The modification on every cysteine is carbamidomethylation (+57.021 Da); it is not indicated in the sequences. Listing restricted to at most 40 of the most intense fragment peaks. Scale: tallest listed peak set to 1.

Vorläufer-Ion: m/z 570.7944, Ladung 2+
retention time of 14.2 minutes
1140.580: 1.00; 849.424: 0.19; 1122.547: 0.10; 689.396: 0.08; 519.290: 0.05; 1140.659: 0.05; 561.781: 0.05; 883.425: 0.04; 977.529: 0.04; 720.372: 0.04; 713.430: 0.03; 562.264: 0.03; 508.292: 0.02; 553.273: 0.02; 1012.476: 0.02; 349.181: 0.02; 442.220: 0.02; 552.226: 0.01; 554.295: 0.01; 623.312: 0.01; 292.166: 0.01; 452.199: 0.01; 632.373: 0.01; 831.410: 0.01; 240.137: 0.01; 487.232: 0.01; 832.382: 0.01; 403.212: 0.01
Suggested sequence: YKCGLGISSR (prob. 99%)
Theoretical neutral mass: 1139.5757 Da
Mass error: -1.3 ppm
Bonds covered: 6 of 9
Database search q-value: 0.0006
Protein's organism: Bos taurus
Precursor neutral mass: 1139.574 Da
Annotated peaks: y_3 at 349.181; y_5 at 519.290; y_6 at 632.373; y_7 at 689.396; y_8 at 849.424; y_9 at 977.529; b_2 at 292.166; b_3 at 452.199; y_8-H2O at 831.410; precursor at 1140.580

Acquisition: The origin of the sample is Bos taurus. Sample details: material: feces; setting: rewilded free-ranging herd, forest and coastal foraging; extract: microbial cell protein, in-gel tryptic digest. The proteins had been digested by trypsin. Data acquired on timsTOF Pro.